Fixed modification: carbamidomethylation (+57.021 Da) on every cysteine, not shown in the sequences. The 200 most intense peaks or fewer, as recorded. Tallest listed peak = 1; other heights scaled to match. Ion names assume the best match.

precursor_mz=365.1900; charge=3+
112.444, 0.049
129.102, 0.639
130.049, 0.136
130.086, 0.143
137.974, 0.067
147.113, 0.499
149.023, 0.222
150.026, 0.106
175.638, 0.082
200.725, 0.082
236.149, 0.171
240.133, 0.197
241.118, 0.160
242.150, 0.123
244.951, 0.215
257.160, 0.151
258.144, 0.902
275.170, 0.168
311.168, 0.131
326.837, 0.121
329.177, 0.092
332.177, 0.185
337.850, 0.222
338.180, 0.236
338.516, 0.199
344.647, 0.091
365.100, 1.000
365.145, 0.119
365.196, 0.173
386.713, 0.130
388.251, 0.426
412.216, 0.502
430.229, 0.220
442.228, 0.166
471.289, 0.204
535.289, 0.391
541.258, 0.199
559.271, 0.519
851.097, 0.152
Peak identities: 129.102 y1-H2O+; 130.086 y1-NH3+; 147.113 y1+; 240.133 b2-H2O+; 241.118 b2-NH3+; 242.150 internal-LQ; 257.160 y2-H2O+; 258.144 b2+; 275.170 y2+; 311.168 b3-H2O+; 329.177 b3+; 344.647 b6-H2O++; 388.251 y3+; 412.216 b4-H2O+; 430.229 b4+; 471.289 y4-CH4SO+; 535.289 y4+; 541.258 b5-H2O+; 559.271 b5+
Assignment: KEATEM[+15.9949]LQK
Probability correct: 0.99
Runners-up: none
Modified residues: oxidation on M6
Formula: C45H80N12O17S
Theoretical neutral mass: 1092.5485 Da
Precursor mass error: -0.3 ppm
Matched intensity: 60%
Protein's organism: Homo sapiens
Observed mass: 1092.548 Da
Residues the ladder does not order: K1-E2

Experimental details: Species: Homo sapiens. The peptides come from proteins digested with trypsin. Fragmentation type: HCD.